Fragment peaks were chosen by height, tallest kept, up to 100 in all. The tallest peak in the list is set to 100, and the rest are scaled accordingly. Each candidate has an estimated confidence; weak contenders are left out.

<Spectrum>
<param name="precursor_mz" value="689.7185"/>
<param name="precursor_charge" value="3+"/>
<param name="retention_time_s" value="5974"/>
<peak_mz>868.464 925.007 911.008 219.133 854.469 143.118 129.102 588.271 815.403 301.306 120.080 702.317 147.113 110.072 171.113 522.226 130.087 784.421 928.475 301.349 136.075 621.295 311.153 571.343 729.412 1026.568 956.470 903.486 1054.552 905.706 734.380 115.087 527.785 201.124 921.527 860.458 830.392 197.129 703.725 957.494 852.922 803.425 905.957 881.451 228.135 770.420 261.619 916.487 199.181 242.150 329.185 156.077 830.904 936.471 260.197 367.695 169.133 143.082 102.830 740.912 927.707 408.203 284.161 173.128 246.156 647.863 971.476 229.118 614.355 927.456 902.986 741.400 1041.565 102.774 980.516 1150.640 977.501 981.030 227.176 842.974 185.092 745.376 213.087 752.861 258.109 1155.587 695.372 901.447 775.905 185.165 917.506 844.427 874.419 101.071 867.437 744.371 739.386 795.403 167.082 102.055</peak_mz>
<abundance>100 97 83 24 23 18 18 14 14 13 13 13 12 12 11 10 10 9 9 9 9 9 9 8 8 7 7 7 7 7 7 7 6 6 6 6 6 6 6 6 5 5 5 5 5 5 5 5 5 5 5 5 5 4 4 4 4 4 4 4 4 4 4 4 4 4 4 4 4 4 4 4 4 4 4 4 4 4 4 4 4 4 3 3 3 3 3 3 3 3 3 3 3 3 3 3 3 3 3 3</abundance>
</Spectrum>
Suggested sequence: RSASADNLILPRWSPAIIS
Confidence in the match: 0.99
Other contenders: nothing close
Elemental formula: C92H151N27O27
Precursor mass error: +3.1 ppm
Explained intensity: 36%
From protein: Cyclin-Y (Ccny, Q8BGU5)
Species: Mus musculus
Order not shown by the fragments: R1-D6, P11-R12, P15-A16, I18-S19
Ion assignments:
219.133 y2
1026.568 y9
588.271 b6
702.317 b7
815.403 b8
408.203 b8^2
928.475 b9
1041.565 b10
647.863 b12^2
740.912 b13^2
784.421 b14^2
868.464 b16^2
925.007 b17^2
201.124 y2-H2O
903.486 y17-H2O^2
775.905 b14-NH3^2
916.487 b17-NH3^2

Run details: Species of origin: Mus musculus. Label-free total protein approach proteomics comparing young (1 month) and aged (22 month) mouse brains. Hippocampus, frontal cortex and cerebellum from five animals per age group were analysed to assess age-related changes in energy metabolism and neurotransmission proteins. Proteins were subjected to digestion with trypsin. Measured on Q Exactive HF (HCD).